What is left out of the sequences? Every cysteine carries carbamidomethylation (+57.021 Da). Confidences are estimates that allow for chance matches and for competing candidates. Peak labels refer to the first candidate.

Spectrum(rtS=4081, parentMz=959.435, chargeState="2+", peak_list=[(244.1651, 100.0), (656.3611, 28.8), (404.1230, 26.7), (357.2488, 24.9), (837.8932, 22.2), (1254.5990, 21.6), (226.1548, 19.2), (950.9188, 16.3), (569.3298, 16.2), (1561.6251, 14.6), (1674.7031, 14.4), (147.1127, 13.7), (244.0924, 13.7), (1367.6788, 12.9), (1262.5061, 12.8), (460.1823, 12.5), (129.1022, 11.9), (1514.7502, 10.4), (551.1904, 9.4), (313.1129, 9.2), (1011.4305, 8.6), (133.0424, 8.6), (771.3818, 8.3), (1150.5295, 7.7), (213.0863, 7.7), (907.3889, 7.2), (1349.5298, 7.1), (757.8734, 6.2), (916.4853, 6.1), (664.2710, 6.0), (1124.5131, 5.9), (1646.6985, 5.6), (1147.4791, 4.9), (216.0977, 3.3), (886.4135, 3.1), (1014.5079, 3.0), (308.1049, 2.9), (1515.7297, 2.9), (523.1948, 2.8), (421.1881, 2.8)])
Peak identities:
y_1 147.1127
y_2 244.1651
y_3 357.2488
y_5 569.3298
y_6 656.3611
y_7 771.3818
y_8 886.4135
y_9 1014.5079
y_11 1254.5990
y_12 1367.6788
y_13 1514.7502
y_13(2+) 757.8734
y_14(2+) 837.8932
b_2 244.0924
b_3 404.1230
b_4 551.1904
b_5 664.2710
b_9 1147.4791
b_10 1262.5061
b_11 1349.5298
b_13 1561.6251
b_14 1674.7031
y_1-H2O 129.1022
y_2-H2O 226.1548
y_10-NH3 1150.5295
a_2 216.0977
a_4 523.1948
a_14 1646.6985
p-NH3(2+) 950.9188
int. PD 213.0863
int. CF 308.1049
int. CFL 421.1881
imm. C(cam) 133.0424
Matches:
1. NECFLSH[+15.9949]KDDSPDLPK [likely]

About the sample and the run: The sample is from Homo sapiens. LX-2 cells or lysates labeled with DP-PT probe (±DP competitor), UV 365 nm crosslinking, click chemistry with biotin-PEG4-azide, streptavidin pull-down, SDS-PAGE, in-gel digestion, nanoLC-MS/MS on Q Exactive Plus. The sample: strain: LX-2; material: hepatic stellate cells (live-cell labeling); comparison: 10 µM DP-PT probe versus no-probe control. Protease used: trypsin. Fragmentation was done with HCD.